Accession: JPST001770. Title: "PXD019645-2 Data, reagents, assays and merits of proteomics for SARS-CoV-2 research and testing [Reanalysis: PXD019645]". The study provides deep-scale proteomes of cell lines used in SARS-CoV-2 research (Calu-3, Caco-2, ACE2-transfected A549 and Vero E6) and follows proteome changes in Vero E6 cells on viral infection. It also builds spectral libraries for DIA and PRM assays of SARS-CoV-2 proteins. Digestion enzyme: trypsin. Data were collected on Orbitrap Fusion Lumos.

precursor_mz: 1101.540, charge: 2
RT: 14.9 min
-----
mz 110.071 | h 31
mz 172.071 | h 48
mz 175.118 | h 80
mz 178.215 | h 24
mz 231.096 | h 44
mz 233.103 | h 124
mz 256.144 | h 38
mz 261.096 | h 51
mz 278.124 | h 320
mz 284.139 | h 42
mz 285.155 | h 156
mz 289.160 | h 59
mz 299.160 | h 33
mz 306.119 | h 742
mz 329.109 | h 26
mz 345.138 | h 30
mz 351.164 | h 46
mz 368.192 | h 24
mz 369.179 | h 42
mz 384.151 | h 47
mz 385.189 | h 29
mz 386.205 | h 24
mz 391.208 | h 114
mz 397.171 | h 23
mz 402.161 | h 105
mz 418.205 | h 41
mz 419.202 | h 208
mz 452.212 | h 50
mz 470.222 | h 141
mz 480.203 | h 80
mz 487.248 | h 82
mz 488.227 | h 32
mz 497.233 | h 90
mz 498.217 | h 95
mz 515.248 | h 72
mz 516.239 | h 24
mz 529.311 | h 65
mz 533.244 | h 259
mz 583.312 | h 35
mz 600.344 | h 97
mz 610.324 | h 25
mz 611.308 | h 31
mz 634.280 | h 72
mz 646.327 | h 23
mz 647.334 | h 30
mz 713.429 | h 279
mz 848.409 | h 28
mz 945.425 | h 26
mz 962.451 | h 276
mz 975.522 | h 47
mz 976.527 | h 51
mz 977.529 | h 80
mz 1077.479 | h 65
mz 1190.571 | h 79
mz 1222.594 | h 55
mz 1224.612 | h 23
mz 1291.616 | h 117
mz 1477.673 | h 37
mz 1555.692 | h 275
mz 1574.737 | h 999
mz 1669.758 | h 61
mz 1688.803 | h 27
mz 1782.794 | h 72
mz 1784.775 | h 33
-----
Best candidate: TENGLIPWTLDNTISEENR 99%
Calculated mass: 2201.0600 Da | Explained intensity: 42% | Observed mass: 2201.065 Da | Order not fixed by the main ion series: T1-E2, T13-I14, S15-E16
Annotated peaks: 175.118 y1, 289.160 y2, 418.205 y3, 634.280 y5, 848.409 y7, 962.451 y8, 1077.479 y9, 1190.571 y10, 1291.616 y11, 1477.673 y12, 1574.737 y13, 231.096 b2, 345.138 b3, 402.161 b4, 515.248 b5, 945.425 y8-NH3, 384.151 b4-H2O, 497.233 b5-H2O, 498.217 b5-NH3, 610.324 b6-H2O, 611.308 b6-NH3, 1222.594 b11-H2O, 487.248 a5, 285.155 internal NGL, 385.189 internal PWT